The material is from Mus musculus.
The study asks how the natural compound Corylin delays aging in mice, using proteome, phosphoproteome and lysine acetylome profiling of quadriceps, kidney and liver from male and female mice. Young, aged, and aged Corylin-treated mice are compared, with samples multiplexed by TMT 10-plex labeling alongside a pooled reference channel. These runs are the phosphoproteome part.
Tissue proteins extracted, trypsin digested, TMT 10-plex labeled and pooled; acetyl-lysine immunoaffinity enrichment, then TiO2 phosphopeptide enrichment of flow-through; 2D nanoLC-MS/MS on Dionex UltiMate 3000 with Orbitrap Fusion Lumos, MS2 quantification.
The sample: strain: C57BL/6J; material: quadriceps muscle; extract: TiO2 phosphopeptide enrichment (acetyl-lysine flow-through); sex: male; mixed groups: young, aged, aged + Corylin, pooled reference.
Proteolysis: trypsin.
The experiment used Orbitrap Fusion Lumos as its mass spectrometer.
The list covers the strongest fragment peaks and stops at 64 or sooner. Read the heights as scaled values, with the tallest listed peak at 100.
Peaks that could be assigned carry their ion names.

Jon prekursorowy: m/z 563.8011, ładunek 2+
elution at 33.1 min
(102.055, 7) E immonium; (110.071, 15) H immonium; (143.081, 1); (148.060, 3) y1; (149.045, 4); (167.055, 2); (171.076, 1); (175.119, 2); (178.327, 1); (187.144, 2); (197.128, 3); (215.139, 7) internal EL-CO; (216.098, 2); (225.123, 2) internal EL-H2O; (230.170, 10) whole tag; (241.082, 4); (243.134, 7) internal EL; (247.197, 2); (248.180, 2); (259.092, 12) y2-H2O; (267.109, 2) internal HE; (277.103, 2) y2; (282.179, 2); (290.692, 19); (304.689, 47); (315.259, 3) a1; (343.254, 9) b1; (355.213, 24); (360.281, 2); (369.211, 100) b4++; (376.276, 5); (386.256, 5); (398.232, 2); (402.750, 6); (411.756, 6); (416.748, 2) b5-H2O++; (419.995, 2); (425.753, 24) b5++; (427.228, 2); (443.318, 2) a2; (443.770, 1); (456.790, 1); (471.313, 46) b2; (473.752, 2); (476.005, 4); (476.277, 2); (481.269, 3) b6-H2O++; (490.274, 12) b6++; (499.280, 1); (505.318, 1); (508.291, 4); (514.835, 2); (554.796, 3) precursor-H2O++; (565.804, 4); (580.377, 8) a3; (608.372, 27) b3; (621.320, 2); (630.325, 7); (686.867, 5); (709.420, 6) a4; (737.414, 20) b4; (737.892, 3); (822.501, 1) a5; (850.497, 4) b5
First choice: (tmt)-IQHELEE - 50%; alternatively (tmt)-LQHELEE - 50%
The I/L forms fit the peaks equally well.
Neutral mass: 1125.588 Da